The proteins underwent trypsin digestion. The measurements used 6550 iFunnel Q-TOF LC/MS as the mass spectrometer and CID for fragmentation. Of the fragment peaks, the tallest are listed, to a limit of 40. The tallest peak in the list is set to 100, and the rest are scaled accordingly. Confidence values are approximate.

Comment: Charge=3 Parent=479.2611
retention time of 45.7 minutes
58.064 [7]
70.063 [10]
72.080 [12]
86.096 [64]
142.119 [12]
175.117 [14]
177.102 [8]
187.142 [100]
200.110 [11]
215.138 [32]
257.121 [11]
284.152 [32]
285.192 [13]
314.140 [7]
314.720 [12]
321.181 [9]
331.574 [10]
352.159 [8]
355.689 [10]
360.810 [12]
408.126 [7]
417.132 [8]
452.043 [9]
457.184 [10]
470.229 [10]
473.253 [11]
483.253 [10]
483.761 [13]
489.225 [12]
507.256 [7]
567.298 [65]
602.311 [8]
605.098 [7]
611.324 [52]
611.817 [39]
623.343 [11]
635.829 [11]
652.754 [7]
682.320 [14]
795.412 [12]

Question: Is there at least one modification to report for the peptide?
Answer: No, none to report.

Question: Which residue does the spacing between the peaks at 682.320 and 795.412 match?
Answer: The spacing comes out at 113.092. That corresponds to leucine or isoleucine (L/I), residue mass 113.084.

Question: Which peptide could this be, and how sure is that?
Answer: TLANAGLIDPASHR
Confidence: firm, 99%
Other candidates: n/a

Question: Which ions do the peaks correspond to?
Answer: {"70.063": "imm(P)", "86.096": "imm(L/I)", "175.117": "y(1)", "187.142": "a(2)", "200.110": "y(3)^2", "215.138": "b(2)", "257.121": "int. ANA", "284.152": "y(5)^2", "473.253": "precursor-18^3", "483.253": "y(9)^2", "567.298": "y(5)", "602.311": "y(12)-18^2", "611.324": "y(12)^2", "623.343": "b(7)-18", "682.320": "y(6)", "795.412": "y(7)"}